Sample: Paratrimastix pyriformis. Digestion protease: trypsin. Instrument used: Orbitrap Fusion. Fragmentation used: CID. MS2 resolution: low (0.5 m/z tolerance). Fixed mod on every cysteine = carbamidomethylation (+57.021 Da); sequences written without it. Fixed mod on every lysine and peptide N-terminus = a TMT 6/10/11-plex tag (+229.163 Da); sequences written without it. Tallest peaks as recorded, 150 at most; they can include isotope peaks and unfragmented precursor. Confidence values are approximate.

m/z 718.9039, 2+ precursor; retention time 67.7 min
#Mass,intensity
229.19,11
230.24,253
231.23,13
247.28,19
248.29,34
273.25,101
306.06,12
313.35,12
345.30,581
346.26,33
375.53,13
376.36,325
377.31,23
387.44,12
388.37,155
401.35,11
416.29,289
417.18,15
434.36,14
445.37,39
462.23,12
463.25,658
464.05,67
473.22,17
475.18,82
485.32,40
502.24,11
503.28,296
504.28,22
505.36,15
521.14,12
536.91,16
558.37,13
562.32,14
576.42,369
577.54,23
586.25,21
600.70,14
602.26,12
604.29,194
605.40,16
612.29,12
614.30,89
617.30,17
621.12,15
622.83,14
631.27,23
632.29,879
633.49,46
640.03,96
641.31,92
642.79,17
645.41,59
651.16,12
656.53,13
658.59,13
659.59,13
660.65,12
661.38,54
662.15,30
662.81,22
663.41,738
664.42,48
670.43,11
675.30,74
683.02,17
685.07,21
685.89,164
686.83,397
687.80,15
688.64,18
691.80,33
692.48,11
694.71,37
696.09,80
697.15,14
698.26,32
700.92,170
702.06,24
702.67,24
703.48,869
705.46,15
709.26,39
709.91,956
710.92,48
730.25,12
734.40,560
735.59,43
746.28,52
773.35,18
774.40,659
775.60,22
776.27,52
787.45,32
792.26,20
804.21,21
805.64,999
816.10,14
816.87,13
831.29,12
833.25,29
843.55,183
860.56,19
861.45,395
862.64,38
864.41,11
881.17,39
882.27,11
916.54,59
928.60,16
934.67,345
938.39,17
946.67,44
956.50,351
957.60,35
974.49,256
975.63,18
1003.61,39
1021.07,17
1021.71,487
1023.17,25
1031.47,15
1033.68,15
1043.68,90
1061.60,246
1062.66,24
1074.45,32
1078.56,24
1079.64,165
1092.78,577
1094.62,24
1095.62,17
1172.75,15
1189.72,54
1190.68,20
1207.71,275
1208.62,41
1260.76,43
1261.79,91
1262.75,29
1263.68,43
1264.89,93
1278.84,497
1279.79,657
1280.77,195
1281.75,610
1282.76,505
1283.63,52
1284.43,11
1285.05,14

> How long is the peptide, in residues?
The peptide is 10 residues long.

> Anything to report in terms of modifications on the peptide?
Nope.

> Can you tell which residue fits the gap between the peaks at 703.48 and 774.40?
The gap comes to 70.92. The residue that fits is alanine (A), residue mass 71.04.

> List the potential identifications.
DASEAASLSK
Reliability: 0.99

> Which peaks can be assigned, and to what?
376.36 [y1] | 463.25 [y2] | 576.42 [y3] | 663.41 [y4] | 734.40 [y5] | 805.64 [y6] | 934.67 [y7] | 1021.71 [y8] | 1092.78 [y9] | 345.30 [b1] | 416.29 [b2] | 503.28 [b3] | 632.29 [b4] | 703.48 [b5] | 774.40 [b6] | 861.45 [b7] | 974.49 [b8] | 1061.60 [b9] | 445.37 [y2-18] | 645.41 [y4-18] | 787.45 [y6-18] | 916.54 [y7-18] | 1003.61 [y8-18] | 485.32 [b3-18] | 614.30 [b4-18] | 843.55 [b7-18] | 956.50 [b8-18] | 1043.68 [b9-18] | 388.37 [a2] | 475.18 [a3] | 604.29 [a4] | 709.91 [parent-18^2] | 377.31 [y1 isotope] | 417.18 [b2 isotope] | 504.28 [b3 isotope] | 577.54 [y3 isotope] | 664.42 [y4 isotope] | 735.59 [y5 isotope] | 775.60 [b6 isotope] | 862.64 [b7 isotope] | 957.60 [b8-18 isotope] | 975.63 [b8 isotope] | 1062.66 [b9 isotope]

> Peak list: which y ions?
y1, y2, y3, y4, y5, y6, y7, y8 and y9.

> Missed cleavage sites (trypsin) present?
It has none.

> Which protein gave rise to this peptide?
PAS domain S-box protein (PAPYR_6182, A0ABQ8UHE1), residues 902 to 911.

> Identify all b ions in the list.
b1, b2, b3, b4, b5, b6, b7, b8 and b9.